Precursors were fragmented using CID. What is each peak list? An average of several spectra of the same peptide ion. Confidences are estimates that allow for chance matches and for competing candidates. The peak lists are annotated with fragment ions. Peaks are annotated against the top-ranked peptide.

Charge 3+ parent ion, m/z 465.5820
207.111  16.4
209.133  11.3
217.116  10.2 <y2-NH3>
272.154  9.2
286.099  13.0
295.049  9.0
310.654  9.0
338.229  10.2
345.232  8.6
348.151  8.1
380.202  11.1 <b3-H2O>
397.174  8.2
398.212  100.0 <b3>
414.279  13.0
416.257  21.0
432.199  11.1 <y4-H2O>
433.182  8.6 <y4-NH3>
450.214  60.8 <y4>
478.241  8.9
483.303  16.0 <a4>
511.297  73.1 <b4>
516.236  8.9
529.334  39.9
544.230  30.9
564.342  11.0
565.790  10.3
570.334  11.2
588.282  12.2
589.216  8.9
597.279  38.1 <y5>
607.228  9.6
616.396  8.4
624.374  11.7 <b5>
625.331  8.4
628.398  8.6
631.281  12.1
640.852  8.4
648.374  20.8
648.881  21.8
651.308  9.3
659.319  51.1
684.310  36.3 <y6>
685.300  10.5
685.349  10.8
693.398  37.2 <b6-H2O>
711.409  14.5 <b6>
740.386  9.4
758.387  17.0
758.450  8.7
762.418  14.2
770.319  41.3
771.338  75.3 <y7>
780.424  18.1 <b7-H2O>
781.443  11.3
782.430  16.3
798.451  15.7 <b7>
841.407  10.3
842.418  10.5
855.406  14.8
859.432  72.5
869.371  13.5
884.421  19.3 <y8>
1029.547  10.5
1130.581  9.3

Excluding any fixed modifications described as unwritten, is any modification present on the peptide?
Nope.

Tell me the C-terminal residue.
Residue: lysine (K).

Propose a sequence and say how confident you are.
1. FLHIISSFDTSK	near certain

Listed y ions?
y4, y5, y6, y7 and y8.